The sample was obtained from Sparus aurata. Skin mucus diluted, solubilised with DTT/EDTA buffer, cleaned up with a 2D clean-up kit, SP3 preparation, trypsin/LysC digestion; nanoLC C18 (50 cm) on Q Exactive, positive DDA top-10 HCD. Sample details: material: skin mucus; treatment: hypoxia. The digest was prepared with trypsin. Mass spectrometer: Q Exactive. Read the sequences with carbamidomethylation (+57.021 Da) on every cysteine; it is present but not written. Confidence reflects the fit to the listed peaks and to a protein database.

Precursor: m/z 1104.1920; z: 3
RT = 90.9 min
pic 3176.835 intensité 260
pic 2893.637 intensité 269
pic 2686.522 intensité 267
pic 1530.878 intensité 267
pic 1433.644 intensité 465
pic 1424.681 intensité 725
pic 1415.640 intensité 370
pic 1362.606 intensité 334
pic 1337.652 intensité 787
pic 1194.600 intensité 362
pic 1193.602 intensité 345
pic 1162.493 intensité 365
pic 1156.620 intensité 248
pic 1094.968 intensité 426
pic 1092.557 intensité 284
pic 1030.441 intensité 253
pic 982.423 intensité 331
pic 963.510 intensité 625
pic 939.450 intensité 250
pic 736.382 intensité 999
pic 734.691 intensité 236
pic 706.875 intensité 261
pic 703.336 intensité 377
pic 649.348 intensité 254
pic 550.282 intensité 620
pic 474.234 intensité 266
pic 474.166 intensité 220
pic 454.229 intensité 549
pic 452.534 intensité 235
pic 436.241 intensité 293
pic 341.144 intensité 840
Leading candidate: PFGATTQSQEDLSAPNELSGSTENLSVNSTTK
Est. probability: 90%
Other candidates: none close
Mods: none; Theoretical neutral mass: 3309.5485 Da; Precursor mass error: +1.7 ppm; Cleavages seen: 14 of 31; Stretches of unproven order: P1-T5, T6-Q7, S8-D11, L12-S13, P15-L18, G20-S21, N24-L25, S29-K32
Annotated peaks:
341.14	int. PNE
436.24	y4+
454.23	int. PNEL
474.23	b5+
550.28	y5+
649.35	y6+
703.34	b7+
736.38	y7+
939.45	y18++
963.51	y9+
1030.44	b10-NH3+
1092.56	y10+
1162.49	b11+
1193.60	y11+
1194.60	y11+ M+1
1337.65	y13+
1362.61	b13+
1415.64	b14-H2O+
1424.68	y14+
1433.64	b14+